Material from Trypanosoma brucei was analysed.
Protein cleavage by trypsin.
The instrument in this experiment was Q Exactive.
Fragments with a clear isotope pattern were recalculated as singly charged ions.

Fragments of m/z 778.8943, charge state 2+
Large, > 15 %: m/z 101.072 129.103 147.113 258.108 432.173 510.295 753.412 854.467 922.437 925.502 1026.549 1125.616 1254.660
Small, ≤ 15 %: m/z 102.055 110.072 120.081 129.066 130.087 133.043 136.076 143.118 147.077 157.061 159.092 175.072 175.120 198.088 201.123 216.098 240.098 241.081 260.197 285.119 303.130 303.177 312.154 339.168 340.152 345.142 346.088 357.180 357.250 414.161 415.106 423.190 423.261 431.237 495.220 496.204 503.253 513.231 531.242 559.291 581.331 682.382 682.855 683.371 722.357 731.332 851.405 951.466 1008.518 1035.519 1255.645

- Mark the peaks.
  y1 147.113, y2 260.197, y3 423.261, y4 510.295, y5 581.331, y6 682.382, y7 753.412, y8 854.467, y9 925.502, y10 1026.549, y11 1125.616, y12 1254.660, b2 175.072, b3 303.130, b4 432.173, b5 531.242, y1-H2O 129.103, y1-NH3 130.087, y13-H2O^2 682.855, b2-H2O 157.061, b3-H2O 285.119, b4-H2O 414.161, b5-H2O 513.231, a2 147.077, internal-SQ-H2O 198.088, internal-VT 201.123, internal-SQ 216.098, internal-QE-H2O 240.098, internal-QE 258.108, internal-QEV-H2O 339.168, internal-SQE 345.142, internal-QEV 357.180, internal-TASY 423.190, imm. Q 101.072, imm. E 102.055, imm. Y 136.076

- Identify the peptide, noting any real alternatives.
  SSQEVTATATASYLK
How sure: 99%

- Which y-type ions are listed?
  y1, y2, y3, y4, y5, y6, y7, y8, y9, y10, y11 and y12.

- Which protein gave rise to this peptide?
  Variant surface glycoprotein MITAT 1.2 (P26332), residues 114 to 128.